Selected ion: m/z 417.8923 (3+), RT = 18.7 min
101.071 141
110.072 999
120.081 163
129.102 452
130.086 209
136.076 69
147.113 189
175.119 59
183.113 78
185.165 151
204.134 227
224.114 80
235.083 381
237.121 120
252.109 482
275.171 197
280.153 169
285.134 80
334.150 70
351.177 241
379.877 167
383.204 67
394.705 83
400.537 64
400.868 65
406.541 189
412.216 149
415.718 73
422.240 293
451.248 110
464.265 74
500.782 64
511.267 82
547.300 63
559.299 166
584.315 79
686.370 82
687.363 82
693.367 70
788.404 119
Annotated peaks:
110.07 imm(H)
252.11 b2
129.10 y1-H2O
235.08 b2-NH3
422.24 y4
351.18 b3
204.13 y2
130.09 y1-NH3
275.17 y3
147.11 y1
280.15 y5++
379.88 y10+++
559.30 y5
120.08 imm(F)
412.22 parent-NH3+++
101.07 imm(Q)
788.40 y7
451.25 y8++
394.71 y7++
687.36 y6
224.11 a2
285.13 int(HF)
464.27 b4
415.72 b7++
693.37 b6
334.15 b3-NH3
500.78 y9++
547.30 b5-H2O
Best hit: NHVLTQHFAGK
Conf.: 99%
Modifications: none; Mass error: +2.4 ppm; Bond coverage: 10 of 10; From protein: Methionine--tRNA ligase (metG, A1B3P3); Position in protein: 100-110; Organism: Paracoccus denitrificans; Observed mass: 1250.655 Da

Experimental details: Taxonomy: Paracoccus denitrificans SD1. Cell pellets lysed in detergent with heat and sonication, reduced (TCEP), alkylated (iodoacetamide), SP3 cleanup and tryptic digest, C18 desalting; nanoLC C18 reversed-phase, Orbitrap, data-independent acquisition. Conditions of this sample: material: cells. The enzyme used for digestion was trypsin. Setup: Orbitrap Exploris 480, HCD.